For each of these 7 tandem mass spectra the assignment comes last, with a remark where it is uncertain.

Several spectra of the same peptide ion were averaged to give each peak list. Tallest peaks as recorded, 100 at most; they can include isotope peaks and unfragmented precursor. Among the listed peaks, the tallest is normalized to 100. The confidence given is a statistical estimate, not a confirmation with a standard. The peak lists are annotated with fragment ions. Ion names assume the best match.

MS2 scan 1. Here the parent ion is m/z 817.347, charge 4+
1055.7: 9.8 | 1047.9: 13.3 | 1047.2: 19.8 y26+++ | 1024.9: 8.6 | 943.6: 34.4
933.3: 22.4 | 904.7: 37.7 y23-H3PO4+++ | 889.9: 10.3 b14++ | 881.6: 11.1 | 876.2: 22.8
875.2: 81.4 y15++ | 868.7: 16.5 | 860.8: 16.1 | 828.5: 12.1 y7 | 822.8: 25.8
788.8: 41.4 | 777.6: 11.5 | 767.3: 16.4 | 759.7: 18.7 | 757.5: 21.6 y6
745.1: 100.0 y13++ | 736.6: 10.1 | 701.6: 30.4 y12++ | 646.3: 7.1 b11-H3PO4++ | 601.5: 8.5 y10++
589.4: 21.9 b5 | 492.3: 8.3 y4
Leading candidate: KDVDMDS(+79.97)KEFNEFISSLEDEAHQNAC(+57.02)K (85%); alternatively other (15%)
Modified residues: phosphorylation on S7 and carbamidomethylation on C26
Elemental formula: C133H205N36O54PS2
Bond coverage: 9 of 26

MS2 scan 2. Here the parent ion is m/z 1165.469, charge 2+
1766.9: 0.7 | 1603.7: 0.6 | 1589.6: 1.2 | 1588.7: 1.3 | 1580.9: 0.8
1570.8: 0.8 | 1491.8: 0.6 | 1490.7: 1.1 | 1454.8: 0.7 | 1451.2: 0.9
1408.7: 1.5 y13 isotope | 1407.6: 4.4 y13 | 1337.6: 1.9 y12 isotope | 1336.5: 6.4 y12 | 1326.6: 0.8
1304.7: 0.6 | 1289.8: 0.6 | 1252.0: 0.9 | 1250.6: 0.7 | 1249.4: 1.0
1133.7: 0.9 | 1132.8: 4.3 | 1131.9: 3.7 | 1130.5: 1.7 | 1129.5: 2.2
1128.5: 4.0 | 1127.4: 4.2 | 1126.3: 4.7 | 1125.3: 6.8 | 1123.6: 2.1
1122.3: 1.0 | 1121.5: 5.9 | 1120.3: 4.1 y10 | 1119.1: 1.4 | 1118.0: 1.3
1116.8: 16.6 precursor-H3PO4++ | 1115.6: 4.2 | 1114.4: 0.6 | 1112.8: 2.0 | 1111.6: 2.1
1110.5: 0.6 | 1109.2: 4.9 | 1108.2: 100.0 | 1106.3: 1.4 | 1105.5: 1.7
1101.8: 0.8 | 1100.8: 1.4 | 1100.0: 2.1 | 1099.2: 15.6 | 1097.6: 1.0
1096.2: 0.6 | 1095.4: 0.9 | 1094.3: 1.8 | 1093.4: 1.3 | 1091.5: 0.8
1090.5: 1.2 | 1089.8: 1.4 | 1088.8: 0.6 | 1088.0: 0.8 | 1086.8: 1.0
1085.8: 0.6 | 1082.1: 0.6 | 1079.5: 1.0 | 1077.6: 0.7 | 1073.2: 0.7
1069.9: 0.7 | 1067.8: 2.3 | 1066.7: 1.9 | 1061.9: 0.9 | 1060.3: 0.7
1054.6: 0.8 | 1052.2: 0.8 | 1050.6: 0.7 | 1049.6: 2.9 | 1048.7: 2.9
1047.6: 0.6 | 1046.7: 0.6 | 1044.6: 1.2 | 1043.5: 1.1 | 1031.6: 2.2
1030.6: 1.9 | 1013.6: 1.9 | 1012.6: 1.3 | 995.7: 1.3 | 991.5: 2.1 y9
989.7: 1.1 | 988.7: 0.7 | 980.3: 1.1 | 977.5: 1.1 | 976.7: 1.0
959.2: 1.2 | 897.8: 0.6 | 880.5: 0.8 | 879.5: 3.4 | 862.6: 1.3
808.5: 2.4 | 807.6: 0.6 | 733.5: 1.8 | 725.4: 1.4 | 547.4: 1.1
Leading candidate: QNEKEIT(+79.97)ASEEEEGEGEGER (85%); alternatively other (15%)
Modified residues: phosphorylation on T7
Elemental formula: C88H141N26O46P
Bond coverage: 4 of 19

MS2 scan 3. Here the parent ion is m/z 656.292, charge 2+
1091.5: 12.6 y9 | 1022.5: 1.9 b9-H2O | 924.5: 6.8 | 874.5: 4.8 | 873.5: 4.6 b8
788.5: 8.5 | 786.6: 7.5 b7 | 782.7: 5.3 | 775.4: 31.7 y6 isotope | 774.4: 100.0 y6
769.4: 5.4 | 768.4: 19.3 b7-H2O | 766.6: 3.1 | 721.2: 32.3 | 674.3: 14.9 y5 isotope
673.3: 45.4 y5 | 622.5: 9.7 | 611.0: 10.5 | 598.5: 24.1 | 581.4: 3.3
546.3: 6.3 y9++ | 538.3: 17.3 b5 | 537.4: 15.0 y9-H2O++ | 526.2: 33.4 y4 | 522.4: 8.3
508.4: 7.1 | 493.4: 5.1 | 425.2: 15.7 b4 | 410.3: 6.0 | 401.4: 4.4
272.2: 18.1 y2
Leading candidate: GYGFLTFSS(+79.97)PR (95%)
Modified residues: phosphorylation on S9
Elemental formula: C58H83N14O19P
Bond coverage: 7 of 10

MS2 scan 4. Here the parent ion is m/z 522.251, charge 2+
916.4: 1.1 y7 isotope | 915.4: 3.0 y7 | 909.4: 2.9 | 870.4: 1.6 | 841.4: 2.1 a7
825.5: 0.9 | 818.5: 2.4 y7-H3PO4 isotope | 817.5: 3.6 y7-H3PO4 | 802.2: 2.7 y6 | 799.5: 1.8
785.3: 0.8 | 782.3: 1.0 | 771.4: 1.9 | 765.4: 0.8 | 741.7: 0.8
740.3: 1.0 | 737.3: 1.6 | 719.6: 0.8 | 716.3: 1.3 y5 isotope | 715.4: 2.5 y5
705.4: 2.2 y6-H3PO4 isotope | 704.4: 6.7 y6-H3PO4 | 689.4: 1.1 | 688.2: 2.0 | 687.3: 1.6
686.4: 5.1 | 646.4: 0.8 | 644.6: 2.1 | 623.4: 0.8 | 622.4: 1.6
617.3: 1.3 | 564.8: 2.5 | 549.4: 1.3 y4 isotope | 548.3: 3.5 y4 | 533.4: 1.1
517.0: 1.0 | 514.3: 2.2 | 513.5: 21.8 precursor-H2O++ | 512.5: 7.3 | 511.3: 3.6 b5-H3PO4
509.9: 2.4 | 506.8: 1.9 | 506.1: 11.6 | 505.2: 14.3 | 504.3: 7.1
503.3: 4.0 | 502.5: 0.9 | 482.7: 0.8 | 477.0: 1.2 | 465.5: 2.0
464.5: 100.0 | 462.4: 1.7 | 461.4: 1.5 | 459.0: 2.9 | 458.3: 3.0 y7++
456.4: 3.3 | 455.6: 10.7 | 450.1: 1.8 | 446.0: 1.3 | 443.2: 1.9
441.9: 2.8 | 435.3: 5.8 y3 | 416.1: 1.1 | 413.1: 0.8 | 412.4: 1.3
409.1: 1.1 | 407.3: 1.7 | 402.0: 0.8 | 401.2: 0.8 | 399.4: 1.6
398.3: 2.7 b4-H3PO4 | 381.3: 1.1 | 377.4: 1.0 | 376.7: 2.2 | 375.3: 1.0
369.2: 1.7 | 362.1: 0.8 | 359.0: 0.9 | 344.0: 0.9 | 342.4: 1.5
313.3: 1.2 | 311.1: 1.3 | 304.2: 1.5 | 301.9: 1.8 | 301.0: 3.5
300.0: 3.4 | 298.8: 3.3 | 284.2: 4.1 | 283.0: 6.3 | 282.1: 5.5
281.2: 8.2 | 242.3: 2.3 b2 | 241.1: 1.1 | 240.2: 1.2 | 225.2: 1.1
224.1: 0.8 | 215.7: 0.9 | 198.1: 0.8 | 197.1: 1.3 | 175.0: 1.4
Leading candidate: KLSS(+79.97)IMER (90%); alternatively KLS(+79.97)SIMER (10%)
Localization is not certain.
Modified residues: phosphorylation on S4
Elemental formula: C40H75N12O16PS
Bond coverage: 5 of 7

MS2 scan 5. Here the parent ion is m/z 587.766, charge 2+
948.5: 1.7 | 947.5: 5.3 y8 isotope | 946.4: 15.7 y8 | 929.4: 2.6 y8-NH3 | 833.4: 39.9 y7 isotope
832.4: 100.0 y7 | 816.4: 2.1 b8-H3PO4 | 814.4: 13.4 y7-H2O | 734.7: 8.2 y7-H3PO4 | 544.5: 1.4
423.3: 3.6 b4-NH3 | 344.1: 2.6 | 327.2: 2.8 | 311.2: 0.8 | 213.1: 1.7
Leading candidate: NNNPPT(+79.97)PVNK (90%)
Modified residues: phosphorylation on T6
Elemental formula: C46H76N15O19P
Bond coverage: 2 of 9

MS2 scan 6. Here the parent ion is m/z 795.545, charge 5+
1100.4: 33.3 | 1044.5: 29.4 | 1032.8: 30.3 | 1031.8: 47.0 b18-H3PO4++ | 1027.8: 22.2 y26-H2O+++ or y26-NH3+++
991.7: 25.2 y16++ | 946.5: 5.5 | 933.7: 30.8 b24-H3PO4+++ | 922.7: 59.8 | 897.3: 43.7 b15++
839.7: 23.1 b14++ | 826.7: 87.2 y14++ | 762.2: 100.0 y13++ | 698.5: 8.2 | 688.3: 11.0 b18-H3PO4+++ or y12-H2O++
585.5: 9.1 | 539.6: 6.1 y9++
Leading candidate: KQDVLYETDKPQTMDEAS(+79.97)YEETVDEDAHHVNEK (20%); alternatively KQDVLYETDKPQTMDEASYEET(+79.97)VDEDAHHVNEK (15%); alternatively KQDVLYETDKPQTMDEASY(+79.97)EETVDEDAHHVNEK (5%); alternatively KQDVLYETDKPQT(+79.97)MDEASYEETVDEDAHHVNEK (5%); alternatively other (55%)
Localization is not certain.

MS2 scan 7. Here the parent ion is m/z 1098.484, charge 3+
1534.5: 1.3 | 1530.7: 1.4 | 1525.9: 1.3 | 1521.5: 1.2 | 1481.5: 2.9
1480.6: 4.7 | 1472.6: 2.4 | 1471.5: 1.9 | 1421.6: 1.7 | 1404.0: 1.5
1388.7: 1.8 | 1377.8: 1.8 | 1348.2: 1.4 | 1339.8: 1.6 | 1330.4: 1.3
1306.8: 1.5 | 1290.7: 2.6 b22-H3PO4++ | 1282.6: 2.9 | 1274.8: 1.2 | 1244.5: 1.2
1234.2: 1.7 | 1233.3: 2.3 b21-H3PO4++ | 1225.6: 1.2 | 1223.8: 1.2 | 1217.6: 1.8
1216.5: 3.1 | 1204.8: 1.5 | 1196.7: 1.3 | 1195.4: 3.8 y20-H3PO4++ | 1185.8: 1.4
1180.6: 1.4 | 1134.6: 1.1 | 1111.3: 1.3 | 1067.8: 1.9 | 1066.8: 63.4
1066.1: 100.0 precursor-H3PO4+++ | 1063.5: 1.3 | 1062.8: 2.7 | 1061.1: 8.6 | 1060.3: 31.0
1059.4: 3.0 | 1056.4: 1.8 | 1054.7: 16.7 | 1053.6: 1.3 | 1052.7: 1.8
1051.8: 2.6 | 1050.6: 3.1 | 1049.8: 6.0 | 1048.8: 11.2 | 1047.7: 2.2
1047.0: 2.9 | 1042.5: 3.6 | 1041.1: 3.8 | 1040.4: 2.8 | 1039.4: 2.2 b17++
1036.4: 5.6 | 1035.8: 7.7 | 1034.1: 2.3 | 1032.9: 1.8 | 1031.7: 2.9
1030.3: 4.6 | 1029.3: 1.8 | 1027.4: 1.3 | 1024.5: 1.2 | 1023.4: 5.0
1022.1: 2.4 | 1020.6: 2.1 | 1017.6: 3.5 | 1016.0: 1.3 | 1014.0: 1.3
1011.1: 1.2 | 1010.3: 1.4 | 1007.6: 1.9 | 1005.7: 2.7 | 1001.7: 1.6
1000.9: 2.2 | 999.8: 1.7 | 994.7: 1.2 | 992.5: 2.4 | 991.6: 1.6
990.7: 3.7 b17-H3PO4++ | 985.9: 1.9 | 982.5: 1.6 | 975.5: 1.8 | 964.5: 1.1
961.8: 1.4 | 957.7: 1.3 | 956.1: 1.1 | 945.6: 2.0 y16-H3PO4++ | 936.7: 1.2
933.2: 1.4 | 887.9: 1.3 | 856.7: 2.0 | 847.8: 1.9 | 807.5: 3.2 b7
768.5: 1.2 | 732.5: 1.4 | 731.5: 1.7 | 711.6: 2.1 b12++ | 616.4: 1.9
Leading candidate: HVNNNLDNNRDDIC(+57.02)S(+79.97)TDLKEDDILNEK (65%); alternatively HVNNNLDNNRDDIC(+57.02)ST(+79.97)DLKEDDILNEK (35%)
Localization is not certain.

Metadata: Origin (species): Plasmodium falciparum. Which fragmentation method? CID. Low-resolution MS/MS; allow 0.5 m/z on fragment masses.